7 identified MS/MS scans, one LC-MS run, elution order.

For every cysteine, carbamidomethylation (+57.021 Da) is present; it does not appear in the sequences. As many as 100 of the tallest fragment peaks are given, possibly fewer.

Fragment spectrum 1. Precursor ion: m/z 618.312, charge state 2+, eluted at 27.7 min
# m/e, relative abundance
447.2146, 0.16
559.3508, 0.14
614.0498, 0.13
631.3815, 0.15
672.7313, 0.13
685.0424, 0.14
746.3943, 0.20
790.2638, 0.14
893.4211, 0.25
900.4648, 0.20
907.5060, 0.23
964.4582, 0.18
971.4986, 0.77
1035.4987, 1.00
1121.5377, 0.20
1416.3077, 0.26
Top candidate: TVAAM[+15.9949]DM[+15.9949]LVPR
Probability correct: 0.90
Other possibilities: -
Modified residues: oxidation on M5 and oxidation on M7
Matched intensity: 65%
Observed mass: 1234.609 Da
Interpreted peaks:
y7(2+)	447.21
y6	746.39
y7	893.42
y8-CH4SO	900.46
b9	964.46
y9-CH4SO	971.50
y9	1035.50

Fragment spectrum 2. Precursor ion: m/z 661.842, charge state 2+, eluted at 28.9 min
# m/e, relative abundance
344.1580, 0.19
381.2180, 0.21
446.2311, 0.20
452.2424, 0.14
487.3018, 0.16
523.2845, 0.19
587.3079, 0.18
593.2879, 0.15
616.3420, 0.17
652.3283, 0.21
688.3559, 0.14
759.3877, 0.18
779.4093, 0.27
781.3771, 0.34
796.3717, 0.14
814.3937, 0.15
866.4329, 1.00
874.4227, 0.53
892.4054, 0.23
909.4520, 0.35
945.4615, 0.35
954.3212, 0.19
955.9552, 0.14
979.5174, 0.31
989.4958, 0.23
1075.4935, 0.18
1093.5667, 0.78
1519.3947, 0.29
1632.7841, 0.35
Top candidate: TQNLSYEAQLR
Probability correct: 0.99
Other possibilities: -
Modified residues: none
Matched intensity: 36%
Observed mass: 1321.669 Da
Interpreted peaks:
b3	344.16
y4	487.30
y5	616.34
y6	779.41
y7	866.43
y8	979.52
y9	1093.57

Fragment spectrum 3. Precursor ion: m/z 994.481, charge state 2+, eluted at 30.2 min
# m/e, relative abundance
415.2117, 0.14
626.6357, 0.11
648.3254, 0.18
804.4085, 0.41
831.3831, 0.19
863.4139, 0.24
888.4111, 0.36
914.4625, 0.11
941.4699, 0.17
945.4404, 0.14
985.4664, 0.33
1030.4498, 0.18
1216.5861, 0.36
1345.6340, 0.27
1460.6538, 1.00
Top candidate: VLDSLDESSTHGVSEDGLK
Probability correct: 0.90
Other possibilities: -
Modified residues: none
Matched intensity: 77%
Observed mass: 1986.947 Da
Interpreted peaks:
b4	415.21
y6	648.33
y8	804.41
y17(2+)	888.41
y9	941.47
p-H2O(2+)	985.47
y12	1216.59
y13	1345.63
y14	1460.65

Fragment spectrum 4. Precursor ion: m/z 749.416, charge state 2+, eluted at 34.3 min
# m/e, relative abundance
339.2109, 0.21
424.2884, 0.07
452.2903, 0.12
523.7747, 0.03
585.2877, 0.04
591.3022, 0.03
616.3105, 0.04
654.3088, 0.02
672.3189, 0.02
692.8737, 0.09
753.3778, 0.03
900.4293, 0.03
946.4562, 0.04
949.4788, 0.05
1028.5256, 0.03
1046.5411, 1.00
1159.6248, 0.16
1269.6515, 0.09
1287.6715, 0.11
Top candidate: LPQLPGTSIESVEK
Probability correct: 0.90
Other possibilities: -
Modified residues: none
Matched intensity: 68%
Observed mass: 1496.817 Da
Interpreted peaks:
b4	452.29
y10(2+)	523.77
int PGTSIE	585.29
y5	591.30
y13(2+)	692.87
y10-H2O	1028.53
y10	1046.54
y11	1159.62

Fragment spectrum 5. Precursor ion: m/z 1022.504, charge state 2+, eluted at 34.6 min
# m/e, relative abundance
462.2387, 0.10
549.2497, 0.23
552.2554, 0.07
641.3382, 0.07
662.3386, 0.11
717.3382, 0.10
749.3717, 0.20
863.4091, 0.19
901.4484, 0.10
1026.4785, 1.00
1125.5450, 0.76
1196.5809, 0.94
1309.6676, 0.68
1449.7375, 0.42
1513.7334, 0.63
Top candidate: TISTQGM[+15.9949]LAVYNSLSEEGK
Probability correct: 0.99
Other possibilities: -
Modified residues: oxidation on M7
Matched intensity: 86%
Observed mass: 2042.993 Da
Interpreted peaks:
y5	549.25
y6	662.34
y7	749.37
y8	863.41
b9-H2O	901.45
y9	1026.48
y10	1125.55
y11	1196.58
y12	1309.67
y14	1513.73

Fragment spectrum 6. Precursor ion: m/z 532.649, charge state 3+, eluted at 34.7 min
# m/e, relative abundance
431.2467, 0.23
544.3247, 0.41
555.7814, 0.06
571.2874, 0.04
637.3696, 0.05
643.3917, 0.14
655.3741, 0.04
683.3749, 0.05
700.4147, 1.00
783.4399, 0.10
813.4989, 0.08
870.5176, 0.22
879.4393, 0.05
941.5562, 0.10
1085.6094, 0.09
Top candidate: IVVAGAGSAGIGVLNAAR
Probability correct: 0.90
Other possibilities: -
Modified residues: none
Matched intensity: 84%
Observed mass: 1594.925 Da
Interpreted peaks:
y5	544.32
b8-H2O	637.37
y6	643.39
b8	655.37
y7	700.41
b10	783.44
y8	813.50
y9	870.52
y10	941.56
y12	1085.61

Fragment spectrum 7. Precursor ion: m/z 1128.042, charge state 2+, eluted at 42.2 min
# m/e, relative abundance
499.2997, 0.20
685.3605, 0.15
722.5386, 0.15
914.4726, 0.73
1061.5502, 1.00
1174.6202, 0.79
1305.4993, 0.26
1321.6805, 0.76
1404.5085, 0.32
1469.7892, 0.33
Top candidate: EEVGEENFFLFGATADQVPR
Probability correct: 0.90
Other possibilities: -
Modified residues: none
Matched intensity: 77%
Observed mass: 2254.069 Da
Interpreted peaks:
y4	499.30
y6	685.36
y9	914.47
y10	1061.55
y11	1174.62
y12	1321.68

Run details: Sampled organism(s): Arabidopsis thaliana. Conditions of this sample: strain: Col-0; time: 2.5 weeks growth; medium: soil, 16 hour photoperiod. Proteins were proteolysed with trypsin. Tandem mass spectra were obtained on Q Exactive.